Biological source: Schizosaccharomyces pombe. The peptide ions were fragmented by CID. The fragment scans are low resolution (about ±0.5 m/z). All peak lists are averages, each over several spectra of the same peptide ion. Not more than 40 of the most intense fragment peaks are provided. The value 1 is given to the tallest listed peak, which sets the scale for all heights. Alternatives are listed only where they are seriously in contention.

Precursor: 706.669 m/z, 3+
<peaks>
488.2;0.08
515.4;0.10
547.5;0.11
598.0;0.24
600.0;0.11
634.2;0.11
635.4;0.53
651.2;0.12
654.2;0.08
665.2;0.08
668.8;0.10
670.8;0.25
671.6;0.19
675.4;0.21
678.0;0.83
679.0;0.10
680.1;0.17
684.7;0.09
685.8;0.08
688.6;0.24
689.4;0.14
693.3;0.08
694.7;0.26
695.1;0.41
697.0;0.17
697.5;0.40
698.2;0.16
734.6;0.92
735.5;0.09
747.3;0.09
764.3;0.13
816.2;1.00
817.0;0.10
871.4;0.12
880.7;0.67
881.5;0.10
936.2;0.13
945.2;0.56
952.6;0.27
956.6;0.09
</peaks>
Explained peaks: 515.4: y5; 956.6: y10; 547.5: y11 2+ +H; 598.0: y12 2+ +T; 678.0: y13 2+ +C[Carbamidomethyl]; 734.6: y14 2+ +L; 816.2: y15 2+ +Y; 880.7: y16 2+ +E; 945.2: y17 2+ +E; 488.2: b4; 651.2: b5 +Y; 764.3: b6 +L; 634.2: b5-NH3; 747.3: b6-NH3
Top candidate: DNEEYLC[Carbamidomethyl]THPSASVGGILR
Confidence: 0.99
Theoretical neutral mass: 2116.9848 Da
Organism: Schizosaccharomyces pombe